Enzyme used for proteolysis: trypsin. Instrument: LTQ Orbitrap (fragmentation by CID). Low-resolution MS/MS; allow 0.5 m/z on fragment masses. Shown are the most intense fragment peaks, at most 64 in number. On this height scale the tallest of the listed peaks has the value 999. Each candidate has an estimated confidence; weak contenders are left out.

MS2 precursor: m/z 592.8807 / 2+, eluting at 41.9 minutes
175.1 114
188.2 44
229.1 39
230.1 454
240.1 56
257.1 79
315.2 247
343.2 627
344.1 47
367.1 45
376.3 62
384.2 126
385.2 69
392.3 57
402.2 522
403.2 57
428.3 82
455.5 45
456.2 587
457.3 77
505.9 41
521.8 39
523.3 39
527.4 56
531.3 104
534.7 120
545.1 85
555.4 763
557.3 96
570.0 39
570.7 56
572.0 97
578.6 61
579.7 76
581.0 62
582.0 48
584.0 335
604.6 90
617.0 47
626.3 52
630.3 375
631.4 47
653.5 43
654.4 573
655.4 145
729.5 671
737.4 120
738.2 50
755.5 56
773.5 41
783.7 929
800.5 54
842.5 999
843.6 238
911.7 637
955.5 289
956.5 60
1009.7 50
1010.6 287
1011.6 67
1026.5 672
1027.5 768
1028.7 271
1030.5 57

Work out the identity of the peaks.
175.1 is y1 +R | 402.2 is y3 +QV | 531.3 is y4 +E | 630.3 is y5 +V | 729.5 is y6 +V | 842.5 is y7 +L | 343.2 is b1 +[TMT6plex]-L | 456.2 is b2 +L | 555.4 is b3 +V | 654.4 is b4 +V | 1010.6 is b7 +EQV | 384.2 is y3-18 | 315.2 is a1 | 428.3 is a2 | 527.4 is a3 | 755.5 is a5 | 584.0 is parent-18^2+ | 403.2 is y3 isotope | 457.3 is b2 isotope | 631.4 is y5 isotope | 655.4 is b4 isotope | 843.6 is y7 isotope | 1011.6 is b7 isotope

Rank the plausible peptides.
1. [TMT6plex]-LLVVEQVR (prob. 99%)